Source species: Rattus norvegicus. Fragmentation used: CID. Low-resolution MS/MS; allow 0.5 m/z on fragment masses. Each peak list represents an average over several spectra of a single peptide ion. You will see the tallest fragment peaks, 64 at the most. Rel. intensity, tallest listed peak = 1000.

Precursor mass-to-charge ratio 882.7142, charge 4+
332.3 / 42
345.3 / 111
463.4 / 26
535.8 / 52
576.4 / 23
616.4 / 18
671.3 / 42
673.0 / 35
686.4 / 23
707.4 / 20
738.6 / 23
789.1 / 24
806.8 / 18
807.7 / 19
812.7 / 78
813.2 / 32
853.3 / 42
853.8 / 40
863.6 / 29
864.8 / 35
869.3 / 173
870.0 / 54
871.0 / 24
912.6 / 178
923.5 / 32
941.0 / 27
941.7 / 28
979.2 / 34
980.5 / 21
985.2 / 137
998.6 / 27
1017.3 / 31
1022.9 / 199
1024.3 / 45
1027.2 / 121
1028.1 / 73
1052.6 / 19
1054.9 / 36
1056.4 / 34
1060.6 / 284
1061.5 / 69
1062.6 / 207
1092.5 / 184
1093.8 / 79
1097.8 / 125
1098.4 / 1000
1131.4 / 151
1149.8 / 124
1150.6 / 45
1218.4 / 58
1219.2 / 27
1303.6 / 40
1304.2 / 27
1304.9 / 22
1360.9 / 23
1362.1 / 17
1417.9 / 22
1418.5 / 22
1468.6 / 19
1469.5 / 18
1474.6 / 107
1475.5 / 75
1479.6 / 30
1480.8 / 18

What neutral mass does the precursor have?
Mass (neutral) 3526.828 Da, computed as (m/z − 1.00728) × 4.

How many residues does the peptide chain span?
32 amino acid residues.

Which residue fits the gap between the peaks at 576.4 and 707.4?
The gap is 131.0, which matches methionine (M), residue mass 131.0.

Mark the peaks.
y3 345.3
y6 686.4
y16 2+ 912.6
y18 2+ 998.6
y19 2+ 1027.2
y21 2+ 1149.8
y22 2+ 1218.4
y24 3+ 869.3
y25 2+ 1360.9
y27 3+ 985.2
y28 3+ 1022.9
y29 3+ 1060.6
y30 3+ 1098.4
y31 3+ 1131.4
b4 463.4
b5 576.4
b6 707.4
b8 923.5
b9 980.5
b10 1093.8
b12 2+ 673.0
b13 2+ 738.6
b3-H2O 332.3

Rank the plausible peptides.
1. HVIIIMTDGLHNMGGDPVTVIEDIRDLLDIGR | confident, 99%

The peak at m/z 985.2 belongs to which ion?
The signal at m/z 985.2 corresponds to y27 3+, namely the last 27 residues (MTDGLHNMGGDPVTVIEDIRDLLDIGR), charge 3+.